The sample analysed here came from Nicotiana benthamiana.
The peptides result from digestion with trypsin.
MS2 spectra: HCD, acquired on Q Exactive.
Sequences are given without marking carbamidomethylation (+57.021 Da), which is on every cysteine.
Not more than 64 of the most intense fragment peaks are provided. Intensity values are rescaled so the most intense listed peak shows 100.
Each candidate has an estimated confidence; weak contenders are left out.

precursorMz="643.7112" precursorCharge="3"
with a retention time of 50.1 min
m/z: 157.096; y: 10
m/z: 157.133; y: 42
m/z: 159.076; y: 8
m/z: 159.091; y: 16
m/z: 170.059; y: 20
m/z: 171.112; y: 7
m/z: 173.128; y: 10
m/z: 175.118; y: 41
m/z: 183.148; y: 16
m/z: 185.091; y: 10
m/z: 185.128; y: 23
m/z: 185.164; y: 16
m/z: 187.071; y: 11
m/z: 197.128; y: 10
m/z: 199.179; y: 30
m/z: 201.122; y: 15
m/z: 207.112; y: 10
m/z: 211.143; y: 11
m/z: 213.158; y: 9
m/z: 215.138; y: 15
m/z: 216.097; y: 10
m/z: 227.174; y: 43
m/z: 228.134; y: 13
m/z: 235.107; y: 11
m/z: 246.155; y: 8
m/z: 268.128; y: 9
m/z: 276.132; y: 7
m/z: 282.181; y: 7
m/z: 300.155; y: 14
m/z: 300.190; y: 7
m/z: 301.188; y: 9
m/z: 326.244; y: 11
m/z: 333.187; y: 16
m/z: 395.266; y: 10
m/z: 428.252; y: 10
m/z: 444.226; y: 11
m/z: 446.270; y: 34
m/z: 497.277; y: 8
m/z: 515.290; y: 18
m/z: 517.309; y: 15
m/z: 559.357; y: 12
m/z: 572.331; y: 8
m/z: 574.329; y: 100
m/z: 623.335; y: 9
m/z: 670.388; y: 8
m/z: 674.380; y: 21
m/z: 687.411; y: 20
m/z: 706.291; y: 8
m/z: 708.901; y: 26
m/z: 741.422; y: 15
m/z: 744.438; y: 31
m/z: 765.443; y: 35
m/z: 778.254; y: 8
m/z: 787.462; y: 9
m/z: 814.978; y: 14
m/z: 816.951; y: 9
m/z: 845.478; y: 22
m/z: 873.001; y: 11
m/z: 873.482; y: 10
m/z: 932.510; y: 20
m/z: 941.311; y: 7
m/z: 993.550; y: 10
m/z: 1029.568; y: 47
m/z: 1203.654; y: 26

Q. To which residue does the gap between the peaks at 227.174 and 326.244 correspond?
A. The gap comes to 99.070. The residue that fits is valine (V), residue mass 99.068.

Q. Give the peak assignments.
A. 175.12 y1, 246.16 y2, 333.19 y3, 446.27 y4, 517.31 y5, 574.33 y6, 687.41 y7, 744.44 y8, 845.48 y9, 932.51 y10, 1029.57 y11, 515.29 y11^2, 227.17 b2, 326.24 b3, 787.46 b7, 670.39 b6-H2O, 199.18 a2, 157.10 internal-PS-CO, 157.13 internal-AL-CO, 159.08 internal-TG, 171.11 internal-GI, 173.13 internal-LS-CO, 183.15 internal-LP-CO, 185.09 internal-PS, 185.13 internal-AL, 185.16 internal-LV-CO, 201.12 internal-LS, 211.14 internal-LP, 213.16 internal-LV, 216.10 internal-QS, 228.13 internal-GIG, 276.13 internal-FQ, 282.18 internal-SVL-H2O, 300.19 internal-SVL, 428.25 internal-QSVL

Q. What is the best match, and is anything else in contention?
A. LLVFQSVLPSTGIGALSAR
ID confidence: 99%